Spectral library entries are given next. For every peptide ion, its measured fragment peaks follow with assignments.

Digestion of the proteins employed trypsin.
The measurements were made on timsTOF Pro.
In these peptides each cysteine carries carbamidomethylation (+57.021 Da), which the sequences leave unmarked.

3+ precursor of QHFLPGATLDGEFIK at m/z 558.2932
(249.099,14) "b2-NH3",
(260.191,17),
(266.123,14) "b2",
(274.135,11),
(302.098,21) "internal DGE",
(322.165,13),
(326.685,12),
(334.141,14) "internal GEF",
(385.199,21) "a3",
(395.181,24) "b3-H2O",
(396.166,28) "b3-NH3",
(396.190,11),
(401.932,11),
(407.264,14) "y3",
(413.192,63) "b3",
(415.216,11),
(418.204,10) "b8-NH3^2+",
(426.211,24),
(431.164,15),
(449.169,34),
(453.197,13),
(456.220,10),
(465.182,13),
(477.218,9),
(481.255,13),
(485.197,10),
(492.248,11),
(498.284,9) "a4",
(502.340,11),
(508.264,18) "b4-H2O",
(517.226,14),
(518.239,9),
(522.761,10),
(526.276,71) "b4",
(545.241,10),
(553.245,14),
(562.254,14),
(573.255,10),
(593.328,29) "y5",
(594.331,30),
(601.258,10),
(610.411,11),
(638.305,26),
(647.337,10),
(650.343,17),
(662.343,16) "b6-H2O",
(664.893,11),
(668.444,12),
(680.348,31) "b6",
(705.377,17),
(708.354,100) "y6",
(723.324,11),
(727.292,13),
(733.375,13) "b7-H2O",
(751.402,12),
(780.391,11),
(816.413,14),
(821.440,58) "y7",
(821.520,12),
(836.448,11),
(838.547,29),
(905.487,12),
(922.483,33) "y8",
(951.639,12)
ID confidence: 99%

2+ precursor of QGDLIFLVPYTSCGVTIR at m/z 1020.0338
(261.158,3) "internal IF",
(301.116,8) "b3",
(372.185,2),
(372.228,2) "y3-NH3",
(389.257,3) "y3",
(397.170,3) "b4-NH3",
(399.220,2) "internal GDLI",
(405.210,2),
(414.194,5) "b4",
(482.266,5),
(499.285,8) "a5",
(508.462,2),
(510.255,5) "b5-NH3",
(511.292,1),
(513.271,2),
(527.282,14) "b5",
(545.336,3) "y5",
(546.295,5),
(561.267,1),
(577.779,1),
(587.397,4),
(603.363,1),
(627.822,2),
(656.341,5) "b6-H2O",
(657.282,1),
(657.318,8) "b6-NH3",
(659.376,3),
(674.354,9) "b6",
(730.448,2),
(738.384,1),
(739.436,4),
(742.420,2),
(758.445,9),
(769.430,1) "b7-H2O",
(770.412,10) "b7-NH3",
(773.419,10),
(775.472,1),
(787.434,19) "b7",
(792.391,2) "y7",
(814.436,2),
(841.478,2),
(858.505,6) "a8",
(868.494,3) "b8-H2O",
(869.472,3) "b8-NH3",
(870.478,4),
(874.356,2),
(886.501,44) "b8",
(886.571,2),
(893.442,6) "y8",
(1012.529,4),
(1012.563,2),
(1016.651,2),
(1021.946,2),
(1057.523,2),
(1141.436,2),
(1153.563,76) "y10",
(1155.648,2),
(1184.507,2),
(1252.638,6) "y11",
(1365.725,6) "y12",
(1512.783,10) "y13",
(2021.046,7),
(2039.055,100) "precursor",
(3057.470,4)
ID confidence: 99%